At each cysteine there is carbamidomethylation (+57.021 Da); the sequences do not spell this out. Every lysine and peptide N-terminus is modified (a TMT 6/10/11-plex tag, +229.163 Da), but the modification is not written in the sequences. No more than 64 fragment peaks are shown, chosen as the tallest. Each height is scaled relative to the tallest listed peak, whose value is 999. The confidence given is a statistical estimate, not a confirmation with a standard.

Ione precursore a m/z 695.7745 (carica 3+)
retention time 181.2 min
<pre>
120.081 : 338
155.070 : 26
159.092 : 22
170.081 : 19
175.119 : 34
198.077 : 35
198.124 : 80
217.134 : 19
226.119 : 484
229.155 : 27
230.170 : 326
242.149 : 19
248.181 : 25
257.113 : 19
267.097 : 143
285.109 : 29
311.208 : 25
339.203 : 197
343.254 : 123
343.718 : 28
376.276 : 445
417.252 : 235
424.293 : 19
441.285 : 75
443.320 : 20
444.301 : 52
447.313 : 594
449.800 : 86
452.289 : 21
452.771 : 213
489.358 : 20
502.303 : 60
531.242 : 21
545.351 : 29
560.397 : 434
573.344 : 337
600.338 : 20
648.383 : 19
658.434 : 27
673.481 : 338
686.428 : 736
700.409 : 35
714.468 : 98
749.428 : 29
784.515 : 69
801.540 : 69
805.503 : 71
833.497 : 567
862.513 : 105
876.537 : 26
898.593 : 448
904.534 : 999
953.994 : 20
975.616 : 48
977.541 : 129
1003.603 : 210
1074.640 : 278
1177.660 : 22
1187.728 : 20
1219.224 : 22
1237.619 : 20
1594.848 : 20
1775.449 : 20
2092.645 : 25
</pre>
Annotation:
- 376.276: y1 +K
- 447.313: y2 +A
- 560.397: y3 +L
- 673.481: y4 +L
- 801.540: y5 +Q
- 898.593: y6 +P
- 449.800: y6^2
- 343.254: b1 +I
- 444.301: b2 +T
- 573.344: b3 +E
- 686.428: b4 +L
- 833.497: b5 +F
- 904.534: b6 +A
- 1003.603: b7 +V
- 1074.640: b8 +A
- 1187.728: b9 +L
- 784.515: y5-NH3
- 441.285: y6-NH3^2
- 545.351: a3
- 658.434: a4
- 805.503: a5
- 876.537: a6
- 198.124: PQ-CO internal
- 226.119: PQ internal
- 242.149: QL internal
- 339.203: LPQ internal
- 452.289: LPQL internal
- 120.081: immonium F
- 230.170: intact tag
Peptide matches:
#1 ITELFAVALPQLLAK	99%
Mods: only the fixed ones
Elemental formula: C94[13C]8H171N19[15N]2O24
Explained intensity: 82%
Backbone bonds with an ion: 14 of 14
Protein: Cohesin subunit SA-2 (STAG2, Q8N3U4)
Position in protein: 563-577
Protein's organism: Homo sapiens
Residues whose order the peaks leave open: none

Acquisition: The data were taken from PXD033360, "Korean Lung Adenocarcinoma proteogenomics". The origin of the sample is Homo sapiens. Recorded for this sample: material: lung tissue; clinical group: never-smoker lung adenocarcinoma without EGFR or ALK alteration; extract: tryptic peptides, high-pH reversed-phase fraction, global proteome; fraction: 13. The digestion used trypsin. How were the spectra acquired? On Q Exactive, using HCD.